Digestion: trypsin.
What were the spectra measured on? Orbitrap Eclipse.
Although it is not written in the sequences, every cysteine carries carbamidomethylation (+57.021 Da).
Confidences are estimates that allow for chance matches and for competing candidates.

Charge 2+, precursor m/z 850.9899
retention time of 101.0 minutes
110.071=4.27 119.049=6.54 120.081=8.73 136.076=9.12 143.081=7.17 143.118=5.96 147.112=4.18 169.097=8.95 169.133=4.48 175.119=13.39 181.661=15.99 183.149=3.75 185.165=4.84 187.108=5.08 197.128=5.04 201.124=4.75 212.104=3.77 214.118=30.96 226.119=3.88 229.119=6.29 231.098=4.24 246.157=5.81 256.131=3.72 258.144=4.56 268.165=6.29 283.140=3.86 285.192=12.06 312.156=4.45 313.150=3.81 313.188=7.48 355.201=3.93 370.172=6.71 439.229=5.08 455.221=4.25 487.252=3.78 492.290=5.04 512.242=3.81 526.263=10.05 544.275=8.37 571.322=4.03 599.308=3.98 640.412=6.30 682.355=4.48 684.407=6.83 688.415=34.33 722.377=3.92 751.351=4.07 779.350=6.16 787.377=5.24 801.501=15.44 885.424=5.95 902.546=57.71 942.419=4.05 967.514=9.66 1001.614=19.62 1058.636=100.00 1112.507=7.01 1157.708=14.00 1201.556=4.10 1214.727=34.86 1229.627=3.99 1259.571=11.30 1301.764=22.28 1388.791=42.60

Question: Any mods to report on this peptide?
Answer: Modifications to report: none.

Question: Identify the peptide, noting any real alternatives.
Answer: AAAVSSGVGVTLPVFVAR
ID confidence: almost certain, 99%

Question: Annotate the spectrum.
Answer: 120.081 = F immonium; 143.081 = b2; 169.097 = VS-H2O internal; 169.133 = PV-CO internal; 175.119 = y1; 187.108 = VS internal; 197.128 = PV internal; 201.124 = VT internal; 214.118 = b3; 246.157 = y2; 258.144 = AVS internal; 285.192 = a4; 313.188 = b4; 487.252 = b6; 492.290 = y4; 526.263 = b7-H2O; 544.275 = b7; 682.355 = b9-H2O; 688.415 = y6; 801.501 = y7; 902.546 = y8; 1001.614 = y9; 1058.636 = y10; 1157.708 = y11; 1214.727 = y12; 1301.764 = y13; 1388.791 = y14